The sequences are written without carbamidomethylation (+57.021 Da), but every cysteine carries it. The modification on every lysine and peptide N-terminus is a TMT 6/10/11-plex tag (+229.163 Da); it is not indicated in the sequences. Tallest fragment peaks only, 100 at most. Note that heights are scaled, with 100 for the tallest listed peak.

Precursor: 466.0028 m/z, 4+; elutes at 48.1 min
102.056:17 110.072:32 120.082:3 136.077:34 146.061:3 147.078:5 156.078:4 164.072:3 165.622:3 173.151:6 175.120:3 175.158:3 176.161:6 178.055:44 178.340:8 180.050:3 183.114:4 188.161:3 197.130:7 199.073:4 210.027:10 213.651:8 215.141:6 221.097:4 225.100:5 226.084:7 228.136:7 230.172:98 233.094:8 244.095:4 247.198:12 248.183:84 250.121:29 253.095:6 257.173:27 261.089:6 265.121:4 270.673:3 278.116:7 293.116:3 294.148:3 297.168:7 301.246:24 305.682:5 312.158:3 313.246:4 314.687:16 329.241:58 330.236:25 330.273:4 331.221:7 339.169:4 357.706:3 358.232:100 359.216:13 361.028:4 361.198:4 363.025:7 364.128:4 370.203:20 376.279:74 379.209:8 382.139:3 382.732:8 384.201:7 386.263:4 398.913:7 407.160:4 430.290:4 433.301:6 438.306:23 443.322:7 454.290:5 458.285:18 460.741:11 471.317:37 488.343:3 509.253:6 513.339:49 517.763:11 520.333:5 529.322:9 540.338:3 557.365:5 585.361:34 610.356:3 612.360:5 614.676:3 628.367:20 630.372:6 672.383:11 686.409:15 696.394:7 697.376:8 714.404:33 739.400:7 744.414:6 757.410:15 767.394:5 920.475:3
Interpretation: QLNEINYEDHK
How sure: firm
Elemental formula: C76[13C]8H131N19[15N]2O26 | Precursor error: +2.0 ppm | Share of listed intensity explained: 60% | Bond coverage: 10 of 10 | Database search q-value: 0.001 | Organism: Homo sapiens | Observed mass: 1859.982 Da
Peak identities:
358.232	b1
230.172	whole tag
376.279	y1
513.339	y2
471.317	b2
585.361	b3
136.077	imm(Y)
714.404	b4
110.072	imm(H)
250.121	int NY-CO
257.173	y2++
330.236	a1
628.367	y3
370.203	y4-H2O++
102.056	imm(E)
314.687	y3++
757.410	y4
686.409	a4
517.763	y6++
460.741	y5++
379.209	y4++
697.376	b4-NH3
278.116	int NY
696.394	b4-H2O
443.322	a2
228.136	int LN
226.084	int NE-H2O
739.400	y4-H2O
253.095	int DH
509.253	y6-NH3++
557.365	a3
305.682	y3-H2O++
225.100	int DH-CO
454.290	b2-NH3
244.095	int NE
364.128	int EDH-H2O
265.121	int YE-CO
407.160	int NYE
610.356	y3-H2O
920.475	y5
382.139	int EDH
293.116	int YE

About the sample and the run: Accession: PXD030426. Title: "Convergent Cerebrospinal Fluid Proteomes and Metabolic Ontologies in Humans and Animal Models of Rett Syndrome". Species listed for the study: Homo sapiens and Rattus norvegicus. Cleaved with trypsin. Data were collected with HCD fragmentation on Orbitrap Fusion Lumos.